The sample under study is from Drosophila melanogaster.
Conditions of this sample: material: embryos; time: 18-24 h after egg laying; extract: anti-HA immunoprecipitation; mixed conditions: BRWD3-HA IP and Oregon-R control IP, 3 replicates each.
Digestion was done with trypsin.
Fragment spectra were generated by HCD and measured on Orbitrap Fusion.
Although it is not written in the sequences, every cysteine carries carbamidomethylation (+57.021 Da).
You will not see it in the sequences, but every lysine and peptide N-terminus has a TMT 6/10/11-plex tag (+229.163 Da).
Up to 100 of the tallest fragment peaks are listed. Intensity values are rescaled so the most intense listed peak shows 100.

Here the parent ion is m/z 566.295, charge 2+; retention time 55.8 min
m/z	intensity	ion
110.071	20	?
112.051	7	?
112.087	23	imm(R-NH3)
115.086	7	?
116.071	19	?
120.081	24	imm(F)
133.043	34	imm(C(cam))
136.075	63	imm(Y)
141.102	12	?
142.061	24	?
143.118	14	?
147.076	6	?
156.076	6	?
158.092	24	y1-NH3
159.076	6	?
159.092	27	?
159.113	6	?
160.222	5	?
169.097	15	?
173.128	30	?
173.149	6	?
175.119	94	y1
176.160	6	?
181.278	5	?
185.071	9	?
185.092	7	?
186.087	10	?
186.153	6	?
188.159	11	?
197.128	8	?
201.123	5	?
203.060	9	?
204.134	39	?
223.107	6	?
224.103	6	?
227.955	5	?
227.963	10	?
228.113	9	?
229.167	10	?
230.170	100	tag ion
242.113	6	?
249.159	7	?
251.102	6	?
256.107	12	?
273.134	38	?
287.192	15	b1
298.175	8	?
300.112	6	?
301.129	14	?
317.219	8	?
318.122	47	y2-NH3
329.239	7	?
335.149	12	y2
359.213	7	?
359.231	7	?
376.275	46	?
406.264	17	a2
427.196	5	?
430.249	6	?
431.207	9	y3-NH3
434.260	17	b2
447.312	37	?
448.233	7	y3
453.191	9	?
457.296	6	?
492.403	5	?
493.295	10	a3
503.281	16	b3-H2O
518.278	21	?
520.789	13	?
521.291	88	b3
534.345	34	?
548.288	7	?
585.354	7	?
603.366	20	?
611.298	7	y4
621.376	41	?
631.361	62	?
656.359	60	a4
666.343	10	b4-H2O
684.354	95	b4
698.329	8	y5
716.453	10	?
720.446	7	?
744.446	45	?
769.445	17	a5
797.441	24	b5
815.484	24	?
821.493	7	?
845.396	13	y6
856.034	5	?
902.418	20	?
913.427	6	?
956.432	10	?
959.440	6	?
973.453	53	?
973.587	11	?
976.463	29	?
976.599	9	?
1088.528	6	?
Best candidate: GFSYICR
Assignment confidence: near certain, 99%
PTMs: only the fixed ones
Explained intensity: 44%
Cleavages seen: 6 of 6
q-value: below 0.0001
Organism: Drosophila melanogaster
Neutral mass: 1130.575 Da